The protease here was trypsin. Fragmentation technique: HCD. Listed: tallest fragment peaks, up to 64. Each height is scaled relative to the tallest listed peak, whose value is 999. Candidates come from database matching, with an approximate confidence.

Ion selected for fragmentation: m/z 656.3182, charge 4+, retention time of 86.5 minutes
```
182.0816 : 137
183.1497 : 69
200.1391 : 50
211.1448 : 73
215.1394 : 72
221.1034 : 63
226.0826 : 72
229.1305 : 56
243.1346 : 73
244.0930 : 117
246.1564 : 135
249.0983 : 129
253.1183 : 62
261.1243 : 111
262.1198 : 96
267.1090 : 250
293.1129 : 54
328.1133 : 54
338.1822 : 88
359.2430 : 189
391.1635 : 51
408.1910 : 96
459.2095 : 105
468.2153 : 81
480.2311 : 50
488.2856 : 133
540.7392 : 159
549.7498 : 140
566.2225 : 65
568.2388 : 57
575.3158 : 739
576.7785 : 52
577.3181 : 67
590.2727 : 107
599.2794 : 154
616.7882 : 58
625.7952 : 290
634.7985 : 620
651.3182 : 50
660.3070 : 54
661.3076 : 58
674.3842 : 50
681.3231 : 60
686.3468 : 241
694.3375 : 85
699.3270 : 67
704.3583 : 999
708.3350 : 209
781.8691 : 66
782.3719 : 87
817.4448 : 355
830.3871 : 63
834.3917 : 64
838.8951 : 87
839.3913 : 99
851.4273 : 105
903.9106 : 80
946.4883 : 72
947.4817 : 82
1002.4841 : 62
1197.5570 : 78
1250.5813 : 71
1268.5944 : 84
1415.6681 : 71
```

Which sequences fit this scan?
* EHTTDITHYVAFFNELESELAR (0.99)

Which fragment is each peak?
704.36 y6 | 575.32 y5 | 634.80 b11^2+ | 817.44 y7 | 625.80 b11-H2O^2+ | 267.11 b2 | 686.35 y6-H2O | 708.34 b12^2+ | 359.24 y3 | 540.74 b9-H2O^2+ | 599.28 b10^2+ | 549.75 b9^2+ | 246.16 y2 | 488.29 y4 | 249.10 b2-H2O | 244.09 int(NE) | 590.27 b10-H2O^2+ | 459.21 b8-H2O^2+ | 839.39 b14^2+ iso1 | 262.12 int(FN) | 782.37 b13^2+ iso1 | 838.90 b14^2+ | 1268.59 b11 | 468.22 b8^2+ | 1197.56 b10 | 243.13 int(EL) | 946.49 y8 | 215.14 int(IT) | 226.08 int(NE-H2O) | 1415.67 b12 | 1250.58 b11-H2O | 699.33 b12-H2O^2+ | 781.87 b13^2+ | 566.22 b5-H2O | 830.39 b14-NH3^2+ | 229.13 y2-NH3 | 391.16 int(FNE)